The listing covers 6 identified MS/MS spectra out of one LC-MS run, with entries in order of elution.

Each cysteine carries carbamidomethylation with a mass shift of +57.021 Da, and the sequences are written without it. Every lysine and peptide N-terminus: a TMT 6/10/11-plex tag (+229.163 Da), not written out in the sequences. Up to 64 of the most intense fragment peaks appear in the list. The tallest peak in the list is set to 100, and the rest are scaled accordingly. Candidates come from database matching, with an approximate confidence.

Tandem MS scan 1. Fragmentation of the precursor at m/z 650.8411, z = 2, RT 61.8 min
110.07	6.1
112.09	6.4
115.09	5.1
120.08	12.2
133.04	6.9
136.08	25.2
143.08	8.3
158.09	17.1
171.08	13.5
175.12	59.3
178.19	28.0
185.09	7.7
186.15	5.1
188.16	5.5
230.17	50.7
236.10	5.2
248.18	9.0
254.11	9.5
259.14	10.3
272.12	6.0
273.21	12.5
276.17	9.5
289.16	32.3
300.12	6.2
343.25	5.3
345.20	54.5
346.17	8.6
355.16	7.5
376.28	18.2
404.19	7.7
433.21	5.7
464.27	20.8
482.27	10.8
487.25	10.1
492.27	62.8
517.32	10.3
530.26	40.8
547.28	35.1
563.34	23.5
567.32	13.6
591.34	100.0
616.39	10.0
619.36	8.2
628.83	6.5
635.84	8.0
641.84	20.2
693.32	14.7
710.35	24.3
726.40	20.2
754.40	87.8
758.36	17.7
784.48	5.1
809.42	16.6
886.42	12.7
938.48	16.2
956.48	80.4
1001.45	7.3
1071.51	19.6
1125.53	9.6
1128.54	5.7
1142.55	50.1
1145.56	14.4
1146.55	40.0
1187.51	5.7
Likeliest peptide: DFVYPSSTR
Confidence: very high
Alternative assignments: none
Precursor mass error: +1.1 ppm; Protein match: Vinexin (SORBS3, O60504); Observed mass: 1299.668 Da; Stretches of unproven order: P5-S6
Peak labels:
110.07	6.1 <unknown>
112.09	6.4 <Imm-R-NH3>
115.09	5.1 <unknown>
120.08	12.2 <Imm-F>
133.04	6.9 <unknown>
136.08	25.2 <Imm-Y>
143.08	8.3 <unknown>
158.09	17.1 <y1-NH3>
171.08	13.5 <unknown>
175.12	59.3 <y1>
178.19	28.0 <unknown>
185.09	7.7 <int(PS)>
186.15	5.1 <unknown>
188.16	5.5 <unknown>
230.17	50.7 <whole tag>
236.10	5.2 <unknown>
248.18	9.0 <unknown>
254.11	9.5 <int(PSS-H2O)>
259.14	10.3 <y2-NH3>
272.12	6.0 <int(PSS)>
273.21	12.5 <unknown>
276.17	9.5 <y2>
289.16	32.3 <unknown>
300.12	6.2 <unknown>
343.25	5.3 <unknown>
345.20	54.5 <b1>
346.17	8.6 <y3-NH3>
355.16	7.5 <unknown>
376.28	18.2 <unknown>
404.19	7.7 <unknown>
433.21	5.7 <y4-NH3>
464.27	20.8 <a2>
482.27	10.8 <unknown>
487.25	10.1 <unknown>
492.27	62.8 <b2>
517.32	10.3 <unknown>
530.26	40.8 <y5-NH3>
547.28	35.1 <y5>
563.34	23.5 <a3>
567.32	13.6 <unknown>
591.34	100.0 <b3>
616.39	10.0 <unknown>
619.36	8.2 <unknown>
628.83	6.5 <unknown>
635.84	8.0 <unknown>
641.84	20.2 <parent-H2O²⁺>
693.32	14.7 <y6-NH3>
710.35	24.3 <y6>
726.40	20.2 <a4>
754.40	87.8 <b4>
758.36	17.7 <unknown>
784.48	5.1 <unknown>
809.42	16.6 <y7>
886.42	12.7 <unknown>
938.48	16.2 <b6>
956.48	80.4 <y8>
1001.45	7.3 <unknown>
1071.51	19.6 <unknown>
1125.53	9.6 <unknown>
1128.54	5.7 <unknown>
1142.55	50.1 <unknown>
1145.56	14.4 <unknown>
1146.55	40.0 <unknown>
1187.51	5.7 <unknown>

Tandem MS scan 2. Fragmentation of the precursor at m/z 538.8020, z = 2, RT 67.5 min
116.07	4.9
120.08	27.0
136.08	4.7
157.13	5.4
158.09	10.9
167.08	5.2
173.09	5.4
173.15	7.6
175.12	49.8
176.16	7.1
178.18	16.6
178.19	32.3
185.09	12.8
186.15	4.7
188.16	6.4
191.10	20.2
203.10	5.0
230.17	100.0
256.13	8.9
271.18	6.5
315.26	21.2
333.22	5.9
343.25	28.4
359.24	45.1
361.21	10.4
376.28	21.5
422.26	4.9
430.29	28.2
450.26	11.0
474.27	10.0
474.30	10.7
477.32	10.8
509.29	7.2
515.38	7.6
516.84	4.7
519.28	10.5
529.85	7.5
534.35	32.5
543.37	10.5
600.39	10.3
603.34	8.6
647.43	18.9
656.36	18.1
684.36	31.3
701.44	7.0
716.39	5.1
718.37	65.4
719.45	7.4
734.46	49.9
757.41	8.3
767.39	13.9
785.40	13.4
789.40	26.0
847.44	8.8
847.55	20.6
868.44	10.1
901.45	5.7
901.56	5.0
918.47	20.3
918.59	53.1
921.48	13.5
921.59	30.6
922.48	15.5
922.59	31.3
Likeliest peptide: MIEDAIR
Confidence: very high
Alternative assignments: none
Precursor mass error: -0.4 ppm; Protein match: RAF proto-oncogene serine/threonine-protein kinase (RAF1, P04049); Observed mass: 1075.589 Da; Stretches of unproven order: none
Peak labels:
116.07	4.9 <unknown>
120.08	27.0 <unknown>
136.08	4.7 <unknown>
157.13	5.4 <unknown>
158.09	10.9 <y1-NH3>
167.08	5.2 <unknown>
173.09	5.4 <unknown>
173.15	7.6 <unknown>
175.12	49.8 <y1>
176.16	7.1 <unknown>
178.18	16.6 <unknown>
178.19	32.3 <unknown>
185.09	12.8 <unknown>
186.15	4.7 <unknown>
188.16	6.4 <unknown>
191.10	20.2 <unknown>
203.10	5.0 <unknown>
230.17	100.0 <whole tag>
256.13	8.9 <unknown>
271.18	6.5 <y2-NH3>
315.26	21.2 <unknown>
333.22	5.9 <a1>
343.25	28.4 <unknown>
359.24	45.1 <y3>
361.21	10.4 <b1>
376.28	21.5 <unknown>
422.26	4.9 <unknown>
430.29	28.2 <unknown>
450.26	11.0 <unknown>
474.27	10.0 <y4>
474.30	10.7 <b2>
477.32	10.8 <unknown>
509.29	7.2 <unknown>
515.38	7.6 <unknown>
516.84	4.7 <unknown>
519.28	10.5 <unknown>
529.85	7.5 <unknown>
534.35	32.5 <unknown>
543.37	10.5 <unknown>
600.39	10.3 <unknown>
603.34	8.6 <b3>
647.43	18.9 <unknown>
656.36	18.1 <unknown>
684.36	31.3 <unknown>
701.44	7.0 <unknown>
716.39	5.1 <y6>
718.37	65.4 <b4>
719.45	7.4 <unknown>
734.46	49.9 <unknown>
757.41	8.3 <unknown>
767.39	13.9 <unknown>
785.40	13.4 <unknown>
789.40	26.0 <b5>
847.44	8.8 <unknown>
847.55	20.6 <unknown>
868.44	10.1 <unknown>
901.45	5.7 <unknown>
901.56	5.0 <unknown>
918.47	20.3 <unknown>
918.59	53.1 <unknown>
921.48	13.5 <unknown>
921.59	30.6 <unknown>
922.48	15.5 <unknown>
922.59	31.3 <unknown>

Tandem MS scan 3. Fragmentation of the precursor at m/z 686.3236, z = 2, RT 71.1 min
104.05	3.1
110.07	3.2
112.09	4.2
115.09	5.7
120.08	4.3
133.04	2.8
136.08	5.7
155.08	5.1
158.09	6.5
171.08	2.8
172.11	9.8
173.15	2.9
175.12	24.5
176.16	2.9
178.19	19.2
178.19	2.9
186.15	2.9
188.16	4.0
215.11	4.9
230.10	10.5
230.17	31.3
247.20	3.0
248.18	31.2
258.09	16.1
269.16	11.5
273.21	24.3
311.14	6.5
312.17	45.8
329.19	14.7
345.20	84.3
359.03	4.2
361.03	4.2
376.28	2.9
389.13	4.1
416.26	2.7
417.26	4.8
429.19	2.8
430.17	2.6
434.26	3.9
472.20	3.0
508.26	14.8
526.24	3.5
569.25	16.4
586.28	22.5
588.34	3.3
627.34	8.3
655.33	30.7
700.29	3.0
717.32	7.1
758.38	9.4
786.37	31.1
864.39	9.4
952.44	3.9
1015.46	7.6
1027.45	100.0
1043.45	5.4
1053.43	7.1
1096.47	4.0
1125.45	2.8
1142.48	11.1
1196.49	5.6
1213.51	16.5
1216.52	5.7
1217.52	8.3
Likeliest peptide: DYFMPCPGR
Confidence: very high
Alternative assignments: none
Precursor mass error: +0.9 ppm; Protein match: Hemopexin (HPX, P02790); Observed mass: 1370.633 Da; Stretches of unproven order: P5-C6, P7-G8
Peak labels:
104.05	3.1 <Imm-M>
110.07	3.2 <unknown>
112.09	4.2 <Imm-R-NH3>
115.09	5.7 <unknown>
120.08	4.3 <Imm-F>
133.04	2.8 <Imm-C(cam)>
136.08	5.7 <Imm-Y>
155.08	5.1 <int(PG)>
158.09	6.5 <y1-NH3>
171.08	2.8 <unknown>
172.11	9.8 <unknown>
173.15	2.9 <unknown>
175.12	24.5 <y1>
176.16	2.9 <unknown>
178.19	19.2 <unknown>
178.19	2.9 <unknown>
186.15	2.9 <unknown>
188.16	4.0 <unknown>
215.11	4.9 <y2-NH3>
230.10	10.5 <int(PC-CO)>
230.17	31.3 <whole tag>
247.20	3.0 <unknown>
248.18	31.2 <unknown>
258.09	16.1 <int(PC)>
269.16	11.5 <unknown>
273.21	24.3 <unknown>
311.14	6.5 <int(YF)>
312.17	45.8 <y3-NH3>
329.19	14.7 <y3>
345.20	84.3 <b1>
359.03	4.2 <unknown>
361.03	4.2 <unknown>
376.28	2.9 <unknown>
389.13	4.1 <int(MPC)>
416.26	2.7 <unknown>
417.26	4.8 <unknown>
429.19	2.8 <unknown>
430.17	2.6 <unknown>
434.26	3.9 <unknown>
472.20	3.0 <y4-NH3>
508.26	14.8 <b2>
526.24	3.5 <unknown>
569.25	16.4 <y5-NH3>
586.28	22.5 <y5>
588.34	3.3 <unknown>
627.34	8.3 <a3>
655.33	30.7 <b3>
700.29	3.0 <y6-NH3>
717.32	7.1 <y6>
758.38	9.4 <a4>
786.37	31.1 <b4>
864.39	9.4 <y7>
952.44	3.9 <unknown>
1015.46	7.6 <a6>
1027.45	100.0 <y8>
1043.45	5.4 <b6>
1053.43	7.1 <unknown>
1096.47	4.0 <unknown>
1125.45	2.8 <unknown>
1142.48	11.1 <unknown>
1196.49	5.6 <unknown>
1213.51	16.5 <unknown>
1216.52	5.7 <unknown>
1217.52	8.3 <unknown>

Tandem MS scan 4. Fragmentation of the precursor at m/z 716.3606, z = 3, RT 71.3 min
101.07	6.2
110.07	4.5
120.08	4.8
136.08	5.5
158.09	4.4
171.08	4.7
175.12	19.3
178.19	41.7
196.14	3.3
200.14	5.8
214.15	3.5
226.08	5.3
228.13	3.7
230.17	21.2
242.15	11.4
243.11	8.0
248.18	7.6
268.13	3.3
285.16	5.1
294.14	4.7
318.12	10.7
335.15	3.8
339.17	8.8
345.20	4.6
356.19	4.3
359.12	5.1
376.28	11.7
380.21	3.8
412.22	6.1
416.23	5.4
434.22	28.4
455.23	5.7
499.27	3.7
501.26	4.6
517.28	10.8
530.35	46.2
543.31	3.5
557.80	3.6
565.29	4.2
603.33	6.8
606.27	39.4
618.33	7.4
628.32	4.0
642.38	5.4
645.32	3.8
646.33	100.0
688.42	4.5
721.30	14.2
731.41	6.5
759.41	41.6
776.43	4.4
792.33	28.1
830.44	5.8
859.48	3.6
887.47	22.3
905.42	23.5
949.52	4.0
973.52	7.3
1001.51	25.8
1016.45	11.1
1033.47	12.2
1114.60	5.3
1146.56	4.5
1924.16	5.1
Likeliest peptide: DATEIQNIQIADGDVCR
Confidence: very high
Alternative assignments: none
Precursor mass error: +3.4 ppm; Protein match: Vacuolar protein sorting-associated protein 26C (VPS26C, O14972); Observed mass: 2146.060 Da; Stretches of unproven order: G13-D14
Peak labels:
101.07	6.2 <Imm-Q>
110.07	4.5 <unknown>
120.08	4.8 <unknown>
136.08	5.5 <unknown>
158.09	4.4 <y1-NH3>
171.08	4.7 <unknown>
175.12	19.3 <y1>
178.19	41.7 <unknown>
196.14	3.3 <unknown>
200.14	5.8 <int(NI-CO)>
214.15	3.5 <int(IQ-CO)>
226.08	5.3 <unknown>
228.13	3.7 <int(NI)>
230.17	21.2 <whole tag>
242.15	11.4 <int(IQ)>
243.11	8.0 <int(QN)>
248.18	7.6 <unknown>
268.13	3.3 <unknown>
285.16	5.1 <unknown>
294.14	4.7 <unknown>
318.12	10.7 <y2-NH3>
335.15	3.8 <y2>
339.17	8.8 <unknown>
345.20	4.6 <b1>
356.19	4.3 <int(IQN)>
359.12	5.1 <int(ADGD)>
376.28	11.7 <unknown>
380.21	3.8 <unknown>
412.22	6.1 <unknown>
416.23	5.4 <b2>
434.22	28.4 <y3>
455.23	5.7 <unknown>
499.27	3.7 <b3-H2O>
501.26	4.6 <unknown>
517.28	10.8 <b3>
530.35	46.2 <unknown>
543.31	3.5 <unknown>
557.80	3.6 <unknown>
565.29	4.2 <unknown>
603.33	6.8 <unknown>
606.27	39.4 <y5>
618.33	7.4 <a4>
628.32	4.0 <b4-H2O>
642.38	5.4 <unknown>
645.32	3.8 <unknown>
646.33	100.0 <b4>
688.42	4.5 <unknown>
721.30	14.2 <y6>
731.41	6.5 <a5>
759.41	41.6 <b5>
776.43	4.4 <unknown>
792.33	28.1 <y7>
830.44	5.8 <unknown>
859.48	3.6 <a6>
887.47	22.3 <b6>
905.42	23.5 <y8>
949.52	4.0 <unknown>
973.52	7.3 <a7>
1001.51	25.8 <b7>
1016.45	11.1 <y9-NH3>
1033.47	12.2 <y9>
1114.60	5.3 <b8>
1146.56	4.5 <y10>
1924.16	5.1 <unknown>

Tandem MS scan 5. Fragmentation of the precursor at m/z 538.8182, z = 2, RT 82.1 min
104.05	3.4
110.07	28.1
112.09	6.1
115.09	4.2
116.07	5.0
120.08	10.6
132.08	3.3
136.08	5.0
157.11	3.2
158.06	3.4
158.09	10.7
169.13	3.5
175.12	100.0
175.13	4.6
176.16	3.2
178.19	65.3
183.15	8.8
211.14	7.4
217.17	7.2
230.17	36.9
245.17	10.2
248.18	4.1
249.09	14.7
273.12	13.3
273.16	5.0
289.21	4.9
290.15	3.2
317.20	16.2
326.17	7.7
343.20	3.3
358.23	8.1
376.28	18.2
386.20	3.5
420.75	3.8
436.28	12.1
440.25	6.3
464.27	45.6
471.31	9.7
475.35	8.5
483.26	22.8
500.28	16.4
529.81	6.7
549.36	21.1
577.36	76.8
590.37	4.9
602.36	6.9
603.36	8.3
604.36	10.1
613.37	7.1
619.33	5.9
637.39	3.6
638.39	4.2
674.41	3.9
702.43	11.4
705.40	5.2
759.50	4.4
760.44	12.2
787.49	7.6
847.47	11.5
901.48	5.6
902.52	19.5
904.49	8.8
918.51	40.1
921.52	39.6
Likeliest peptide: SFLPLDR
Confidence: very high
Alternative assignments: none
Precursor mass error: -1.0 ppm; Protein match: Acyl-CoA dehydrogenase family member 10 (ACAD10, Q6JQN1); Observed mass: 1075.622 Da; Stretches of unproven order: none
Peak labels:
104.05	3.4 <unknown>
110.07	28.1 <unknown>
112.09	6.1 <Imm-R-NH3>
115.09	4.2 <unknown>
116.07	5.0 <unknown>
120.08	10.6 <Imm-F>
132.08	3.3 <unknown>
136.08	5.0 <unknown>
157.11	3.2 <y1-H2O>
158.06	3.4 <unknown>
158.09	10.7 <y1-NH3>
169.13	3.5 <unknown>
175.12	100.0 <y1>
175.13	4.6 <unknown>
176.16	3.2 <unknown>
178.19	65.3 <unknown>
183.15	8.8 <int(LP-CO)>
211.14	7.4 <int(LP)>
217.17	7.2 <unknown>
230.17	36.9 <whole tag>
245.17	10.2 <unknown>
248.18	4.1 <unknown>
249.09	14.7 <unknown>
273.12	13.3 <y2-NH3>
273.16	5.0 <unknown>
289.21	4.9 <a1>
290.15	3.2 <y2>
317.20	16.2 <b1>
326.17	7.7 <int(PLD)>
343.20	3.3 <unknown>
358.23	8.1 <unknown>
376.28	18.2 <unknown>
386.20	3.5 <y3-NH3>
420.75	3.8 <unknown>
436.28	12.1 <a2>
440.25	6.3 <unknown>
464.27	45.6 <b2>
471.31	9.7 <unknown>
475.35	8.5 <unknown>
483.26	22.8 <y4-NH3>
500.28	16.4 <y4>
529.81	6.7 <parent-H2O²⁺>
549.36	21.1 <a3>
577.36	76.8 <b3>
590.37	4.9 <unknown>
602.36	6.9 <unknown>
603.36	8.3 <unknown>
604.36	10.1 <unknown>
613.37	7.1 <y5>
619.33	5.9 <unknown>
637.39	3.6 <unknown>
638.39	4.2 <unknown>
674.41	3.9 <b4>
702.43	11.4 <unknown>
705.40	5.2 <unknown>
759.50	4.4 <a5>
760.44	12.2 <y6>
787.49	7.6 <b5>
847.47	11.5 <unknown>
901.48	5.6 <unknown>
902.52	19.5 <b6>
904.49	8.8 <unknown>
918.51	40.1 <unknown>
921.52	39.6 <unknown>

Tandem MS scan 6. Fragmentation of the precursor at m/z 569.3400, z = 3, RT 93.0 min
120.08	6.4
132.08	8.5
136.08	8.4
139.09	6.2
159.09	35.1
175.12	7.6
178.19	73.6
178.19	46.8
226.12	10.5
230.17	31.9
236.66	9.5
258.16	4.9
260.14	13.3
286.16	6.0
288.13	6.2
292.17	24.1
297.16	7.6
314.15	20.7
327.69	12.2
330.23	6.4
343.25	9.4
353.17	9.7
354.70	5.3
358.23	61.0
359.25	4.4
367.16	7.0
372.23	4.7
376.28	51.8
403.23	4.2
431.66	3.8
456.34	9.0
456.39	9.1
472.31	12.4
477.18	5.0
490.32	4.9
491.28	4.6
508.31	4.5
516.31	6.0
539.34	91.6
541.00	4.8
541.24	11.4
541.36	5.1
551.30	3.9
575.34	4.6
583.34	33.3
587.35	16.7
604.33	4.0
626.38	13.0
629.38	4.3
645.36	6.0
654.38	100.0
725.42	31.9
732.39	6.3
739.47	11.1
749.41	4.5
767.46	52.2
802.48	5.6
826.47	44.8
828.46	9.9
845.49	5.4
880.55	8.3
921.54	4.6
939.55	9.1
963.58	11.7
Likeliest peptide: QPQAIITWYK
Confidence: very high
Alternative assignments: none
Precursor mass error: +0.8 ppm; Protein match: Basement membrane-specific heparan sulfate proteoglycan core protein (HSPG2, P98160); Observed mass: 1704.998 Da; Stretches of unproven order: P2-Q3
Peak labels:
120.08	6.4 <unknown>
132.08	8.5 <unknown>
136.08	8.4 <Imm-Y>
139.09	6.2 <unknown>
159.09	35.1 <Imm-W>
175.12	7.6 <unknown>
178.19	73.6 <unknown>
178.19	46.8 <unknown>
226.12	10.5 <int(PQ)>
230.17	31.9 <whole tag>
236.66	9.5 <unknown>
258.16	4.9 <unknown>
260.14	13.3 <int(TW-CO)>
286.16	6.0 <unknown>
288.13	6.2 <int(TW)>
292.17	24.1 <unknown>
297.16	7.6 <int(PQA)>
314.15	20.7 <unknown>
327.69	12.2 <unknown>
330.23	6.4 <a1>
343.25	9.4 <unknown>
353.17	9.7 <unknown>
354.70	5.3 <y3-NH3²⁺>
358.23	61.0 <b1>
359.25	4.4 <y1-NH3>
367.16	7.0 <unknown>
372.23	4.7 <unknown>
376.28	51.8 <y1>
403.23	4.2 <unknown>
431.66	3.8 <unknown>
456.34	9.0 <unknown>
456.39	9.1 <unknown>
472.31	12.4 <unknown>
477.18	5.0 <unknown>
490.32	4.9 <unknown>
491.28	4.6 <unknown>
508.31	4.5 <unknown>
516.31	6.0 <unknown>
539.34	91.6 <y2>
541.00	4.8 <unknown>
541.24	11.4 <unknown>
541.36	5.1 <unknown>
551.30	3.9 <unknown>
575.34	4.6 <unknown>
583.34	33.3 <b3>
587.35	16.7 <unknown>
604.33	4.0 <unknown>
626.38	13.0 <a4>
629.38	4.3 <unknown>
645.36	6.0 <unknown>
654.38	100.0 <b4>
725.42	31.9 <y3>
732.39	6.3 <unknown>
739.47	11.1 <a5>
749.41	4.5 <unknown>
767.46	52.2 <b5>
802.48	5.6 <unknown>
826.47	44.8 <y4>
828.46	9.9 <unknown>
845.49	5.4 <unknown>
880.55	8.3 <b6>
921.54	4.6 <y5-H2O>
939.55	9.1 <y5>
963.58	11.7 <b7-H2O>

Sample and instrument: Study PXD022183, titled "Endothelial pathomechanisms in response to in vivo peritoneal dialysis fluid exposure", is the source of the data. Sample origin: Homo sapiens. Digestion protease: trypsin. Instrument and fragmentation method: Q Exactive, HCD.